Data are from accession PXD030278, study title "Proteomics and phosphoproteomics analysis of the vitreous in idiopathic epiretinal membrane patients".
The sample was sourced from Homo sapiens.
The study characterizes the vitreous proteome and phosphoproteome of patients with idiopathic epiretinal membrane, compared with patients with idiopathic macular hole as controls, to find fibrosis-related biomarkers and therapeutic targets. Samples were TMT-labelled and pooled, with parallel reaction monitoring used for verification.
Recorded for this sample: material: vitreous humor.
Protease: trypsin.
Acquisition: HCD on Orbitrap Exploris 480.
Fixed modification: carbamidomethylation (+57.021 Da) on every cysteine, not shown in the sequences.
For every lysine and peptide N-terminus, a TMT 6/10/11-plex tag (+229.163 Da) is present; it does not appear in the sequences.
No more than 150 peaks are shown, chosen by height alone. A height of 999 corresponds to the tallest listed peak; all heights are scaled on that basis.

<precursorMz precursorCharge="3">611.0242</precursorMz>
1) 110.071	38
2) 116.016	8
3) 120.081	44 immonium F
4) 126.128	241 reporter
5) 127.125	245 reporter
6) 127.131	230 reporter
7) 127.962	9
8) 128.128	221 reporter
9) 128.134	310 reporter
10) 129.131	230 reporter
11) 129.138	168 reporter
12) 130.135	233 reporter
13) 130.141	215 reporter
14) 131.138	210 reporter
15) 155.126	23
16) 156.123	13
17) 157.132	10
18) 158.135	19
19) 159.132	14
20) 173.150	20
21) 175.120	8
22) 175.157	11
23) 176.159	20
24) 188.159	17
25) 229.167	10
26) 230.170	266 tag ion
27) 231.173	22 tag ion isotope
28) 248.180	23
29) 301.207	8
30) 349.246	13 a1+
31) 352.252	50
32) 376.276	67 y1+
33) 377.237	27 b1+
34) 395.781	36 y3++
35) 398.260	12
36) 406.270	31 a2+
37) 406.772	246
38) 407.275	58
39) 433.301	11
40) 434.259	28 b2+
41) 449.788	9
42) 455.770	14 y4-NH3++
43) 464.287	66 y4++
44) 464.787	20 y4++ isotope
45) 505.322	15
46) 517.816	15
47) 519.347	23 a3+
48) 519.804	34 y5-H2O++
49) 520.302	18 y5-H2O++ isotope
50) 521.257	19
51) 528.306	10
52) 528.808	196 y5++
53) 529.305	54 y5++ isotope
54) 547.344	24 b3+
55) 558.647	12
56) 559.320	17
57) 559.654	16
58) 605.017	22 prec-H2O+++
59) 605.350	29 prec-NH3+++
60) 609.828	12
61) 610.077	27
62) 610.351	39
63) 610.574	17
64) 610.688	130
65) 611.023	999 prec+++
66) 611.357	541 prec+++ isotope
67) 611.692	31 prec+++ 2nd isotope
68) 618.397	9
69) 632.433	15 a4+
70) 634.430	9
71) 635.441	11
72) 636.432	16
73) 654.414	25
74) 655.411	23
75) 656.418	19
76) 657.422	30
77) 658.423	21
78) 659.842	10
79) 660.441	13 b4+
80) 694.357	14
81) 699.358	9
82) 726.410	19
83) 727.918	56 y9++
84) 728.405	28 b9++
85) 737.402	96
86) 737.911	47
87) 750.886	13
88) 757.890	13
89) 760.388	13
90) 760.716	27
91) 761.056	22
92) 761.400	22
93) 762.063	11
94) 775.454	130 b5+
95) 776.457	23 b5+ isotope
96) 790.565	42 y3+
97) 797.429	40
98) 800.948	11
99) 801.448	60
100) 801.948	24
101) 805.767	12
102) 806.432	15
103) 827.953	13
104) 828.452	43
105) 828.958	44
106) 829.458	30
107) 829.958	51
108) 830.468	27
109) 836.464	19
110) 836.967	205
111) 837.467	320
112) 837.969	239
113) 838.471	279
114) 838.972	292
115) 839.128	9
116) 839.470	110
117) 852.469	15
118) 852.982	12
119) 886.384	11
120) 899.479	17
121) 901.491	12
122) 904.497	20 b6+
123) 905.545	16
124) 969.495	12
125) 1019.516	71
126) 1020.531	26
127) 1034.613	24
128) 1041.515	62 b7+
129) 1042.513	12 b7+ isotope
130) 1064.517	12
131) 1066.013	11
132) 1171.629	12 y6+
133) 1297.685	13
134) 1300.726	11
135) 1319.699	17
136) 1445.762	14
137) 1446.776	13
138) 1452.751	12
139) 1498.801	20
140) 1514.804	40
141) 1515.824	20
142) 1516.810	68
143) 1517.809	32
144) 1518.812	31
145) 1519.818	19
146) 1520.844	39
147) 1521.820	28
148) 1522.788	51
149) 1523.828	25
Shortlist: {"FGLLDEDGKK plus a sodium ion in place of a proton (+21.982 Da), site not determined": "90%"}